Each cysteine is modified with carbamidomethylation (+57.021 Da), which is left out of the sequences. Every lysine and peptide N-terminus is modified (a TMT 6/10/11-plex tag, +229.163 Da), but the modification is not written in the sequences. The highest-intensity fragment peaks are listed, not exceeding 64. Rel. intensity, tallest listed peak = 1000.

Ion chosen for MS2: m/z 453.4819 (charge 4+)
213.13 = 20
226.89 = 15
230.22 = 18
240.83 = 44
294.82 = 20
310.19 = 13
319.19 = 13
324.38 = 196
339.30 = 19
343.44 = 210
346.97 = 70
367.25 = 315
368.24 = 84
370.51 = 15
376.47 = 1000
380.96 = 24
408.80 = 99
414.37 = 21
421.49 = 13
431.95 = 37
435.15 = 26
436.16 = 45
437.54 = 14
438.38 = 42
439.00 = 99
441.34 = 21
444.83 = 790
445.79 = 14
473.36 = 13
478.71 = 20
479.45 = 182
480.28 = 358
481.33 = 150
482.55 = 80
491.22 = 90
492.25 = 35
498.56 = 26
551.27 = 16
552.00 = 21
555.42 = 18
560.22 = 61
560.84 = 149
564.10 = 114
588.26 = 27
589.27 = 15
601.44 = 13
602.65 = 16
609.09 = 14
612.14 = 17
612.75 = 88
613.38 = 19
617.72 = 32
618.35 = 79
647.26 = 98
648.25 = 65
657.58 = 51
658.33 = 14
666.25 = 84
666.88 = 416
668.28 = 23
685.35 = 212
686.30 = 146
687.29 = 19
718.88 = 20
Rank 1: HLPDYRDPPDGSGR
How sure: 99%
Alternatives: none close
Mods: only the fixed ones; Formula: C75[13C]4H120N23[15N]O25; Theoretical neutral mass: 1809.8961 Da; Explained intensity: 62%; Backbone bonds with an ion: 7 of 13; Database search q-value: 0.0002; Taxon: Homo sapiens; Measured neutral mass: 1809.898 Da
Peak annotations: 240.83 (b2++), 343.44 (y7++), 367.25 (b1), 368.24 (b1 isotope), 376.47 (b7+++), 408.80 (b8+++), 444.83 (y12+++), 478.71 (y9++), 480.28 (b2), 481.33 (b2 isotope), 491.22 (y5), 492.25 (y5 isotope), 564.10 (b7++), 588.26 (y6), 612.75 (b8++), 617.72 (y11++), 666.25 (y12++), 668.28 (y7-NH3), 685.35 (y7)

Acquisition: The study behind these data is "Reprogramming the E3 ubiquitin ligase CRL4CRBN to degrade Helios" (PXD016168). Species: Homo sapiens. Sample details: run type: fraction series; strain: Jurkat; material: cells; health: T-cell acute lymphoblastic leukemia cell line; time: 4 hours; tmt channels: vehicle (DMSO) x3, ALV1 1 µM, ALV2 1 µM; fraction: 5. The proteins had been digested by trypsin. Setup: Orbitrap Fusion Lumos, CID. Expect fragment mass errors of up to 0.5 m/z.